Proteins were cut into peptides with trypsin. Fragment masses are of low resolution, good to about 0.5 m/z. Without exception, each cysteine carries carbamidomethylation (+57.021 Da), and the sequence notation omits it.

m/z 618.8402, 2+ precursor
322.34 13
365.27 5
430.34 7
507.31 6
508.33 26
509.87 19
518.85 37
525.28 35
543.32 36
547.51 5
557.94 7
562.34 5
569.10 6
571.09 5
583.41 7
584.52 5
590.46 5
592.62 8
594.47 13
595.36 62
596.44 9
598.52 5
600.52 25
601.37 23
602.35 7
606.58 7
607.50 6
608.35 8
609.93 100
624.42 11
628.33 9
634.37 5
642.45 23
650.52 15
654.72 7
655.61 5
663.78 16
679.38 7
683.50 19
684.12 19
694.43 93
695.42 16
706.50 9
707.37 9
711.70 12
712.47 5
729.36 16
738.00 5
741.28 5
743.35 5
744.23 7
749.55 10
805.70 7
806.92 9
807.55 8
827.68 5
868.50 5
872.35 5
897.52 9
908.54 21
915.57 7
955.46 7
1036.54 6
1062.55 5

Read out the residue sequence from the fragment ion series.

The neutral mass is 1235.666 Da for the 2+ precursor at m/z 618.8402.

Beginning at water plus a proton (19.018), read the y ions from the C-terminus:
y2 322.34: +303.32 = a gap, perhaps F + R, or M(+15.99) + R
y3 508.33: +185.99 = W
y4 595.36: +87.03 = S
y5 694.43: +99.07 = V
y6 807.55: +113.12 = L/I
y7 908.54: +100.99 = T
y8 1036.54: +128.00 = K/Q
Spacing between the final y ion and MH+: 200.13 = a gap, perhaps A + E, or L/I + S, or T + V

The b ions, taken from the N-terminus, build up from a proton (1.007):
b ion 430.34: +429.33 = residues not identified by this step
b ion 543.32: +112.98 = L/I
b ion 642.45: +99.13 = V
b ion 729.36: +86.91 = S
b ion 915.57: +186.21 = W
b ion 1062.55: +146.98 = F
What remains between the final b ion and the whole peptide (MH+, less water)? 156.11 = R

What the steps support is [gap 200.13](K/Q)TLVSWFR; they leave the rest open. Each L may be isoleucine.

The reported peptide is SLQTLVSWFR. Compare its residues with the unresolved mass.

- SL: calculated 200.116, observed 200.13
The peptide's calculated mass is 1235.666 Da.

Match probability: 99%
Fragment ions: 322.34 -> y2, 430.34 -> b4, 508.33 -> y3, 509.87 -> y8-H2O++, 518.85 -> y8++, 525.28 -> b5-H2O, 543.32 -> b5, 595.36 -> y4, 596.44 -> y4 isotope, 609.93 -> p-H2O++, 624.42 -> b6-H2O, 642.45 -> b6, 694.43 -> y5, 695.42 -> y5 isotope, 729.36 -> b7, 807.55 -> y6, 897.52 -> b8-H2O, 908.54 -> y7, 915.57 -> b8, 1036.54 -> y8, 1062.55 -> b9